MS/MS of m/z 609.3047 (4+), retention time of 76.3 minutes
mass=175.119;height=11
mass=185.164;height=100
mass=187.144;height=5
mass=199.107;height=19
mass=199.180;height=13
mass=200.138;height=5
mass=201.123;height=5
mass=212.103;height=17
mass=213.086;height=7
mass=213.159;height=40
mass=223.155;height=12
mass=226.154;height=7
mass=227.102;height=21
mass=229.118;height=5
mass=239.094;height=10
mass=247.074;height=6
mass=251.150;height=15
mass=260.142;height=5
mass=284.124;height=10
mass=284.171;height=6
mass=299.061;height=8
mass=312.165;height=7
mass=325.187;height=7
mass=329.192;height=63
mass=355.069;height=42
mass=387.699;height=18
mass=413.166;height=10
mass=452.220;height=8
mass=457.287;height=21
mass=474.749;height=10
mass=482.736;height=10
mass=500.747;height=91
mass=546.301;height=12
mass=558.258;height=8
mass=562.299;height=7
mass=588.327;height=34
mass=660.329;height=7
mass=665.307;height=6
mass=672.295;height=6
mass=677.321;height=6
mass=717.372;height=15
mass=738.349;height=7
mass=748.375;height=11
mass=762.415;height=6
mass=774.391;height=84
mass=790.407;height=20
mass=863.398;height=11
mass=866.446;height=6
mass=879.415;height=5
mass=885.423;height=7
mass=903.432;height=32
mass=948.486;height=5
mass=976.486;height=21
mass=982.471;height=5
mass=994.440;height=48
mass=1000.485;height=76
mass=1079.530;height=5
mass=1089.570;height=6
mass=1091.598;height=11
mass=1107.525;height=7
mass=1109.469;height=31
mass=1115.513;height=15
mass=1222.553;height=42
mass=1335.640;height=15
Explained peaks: y1 (175.12) | a2 (185.16) | int(PE-CO) (199.11) | int(ID-CO) (201.12) | int(DP) (213.09) | b2 (213.16) | int(KP) (226.15) | int(PE) (227.10) | int(ID) (229.12) | int(MD) (247.07) | int(MK) (260.14) | int(PEG) (284.12) | y3-NH3 (312.17) | y3 (329.19) | y7++ (387.70) | int(PEGE) (413.17) | y8++ (452.22) | y4 (457.29) | y9++ (500.75) | y10++ (558.26) | int(IREY) (562.30) | y5 (588.33) | y16+++ (665.31) | y6 (717.37) | y7 (774.39) | y8-H2O (885.42) | y8 (903.43) | y9-H2O (982.47) | y9 (1000.49) | y10 (1115.51)
Best candidate: VLIDIREYWMDPEGEMKPGR
Conf.: 99%
PTMs: none
Calculated mass: 2433.1821 Da
Precursor error: +3.1 ppm
Source protein: Activated RNA polymerase II transcriptional coactivator p15 (SUB1, P53999)
Precursor neutral mass: 2433.190 Da
Residues the ladder does not order: V1-L2, I3-D4, I5-M10, P18-G19

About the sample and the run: Material from Homo sapiens was analysed. Protein digestion was performed with trypsin. Acquired with HCD fragmentation.